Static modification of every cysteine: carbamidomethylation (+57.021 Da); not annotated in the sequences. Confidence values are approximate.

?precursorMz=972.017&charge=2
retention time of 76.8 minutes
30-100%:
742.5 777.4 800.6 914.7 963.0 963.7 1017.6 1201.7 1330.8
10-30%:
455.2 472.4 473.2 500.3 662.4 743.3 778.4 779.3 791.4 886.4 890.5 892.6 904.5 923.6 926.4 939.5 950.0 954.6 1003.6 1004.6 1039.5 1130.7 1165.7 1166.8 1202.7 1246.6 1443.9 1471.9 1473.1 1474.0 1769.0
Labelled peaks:
  914.7 y16(2+)
  800.6 y14(2+)
  1201.7 y11
  963.0 precursor-18(2+)
  1017.6 y9
  1330.8 y12
  742.5 b6
  904.5 y8
  1202.7 y11 isotope
  1471.9 b13
  791.4 y7
  1769.0 b16
  500.3 b4
  472.4 y4
  743.3 b6 isotope
  1130.7 y10
  1443.9 y13
Proposed sequence: DIDRIEAIILSMTPAER
Confidence in the match: almost certain
Other contenders: none
Modifications: none
Monoisotopic mass: 1942.0194 Da
Protein match: Signal recognition particle protein (ffh, U1F8Y4)
Location: 374-390
Measured neutral mass: 1942.019 Da
Residues the ladder does not order: I2-D3, S11-T13, P14-E16

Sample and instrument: The sample was obtained from Cutibacterium granulosum DSM 20700. Protease: trypsin. Measured on Orbitrap Fusion Lumos (CID). Low-resolution MS/MS; allow 0.5 m/z on fragment masses.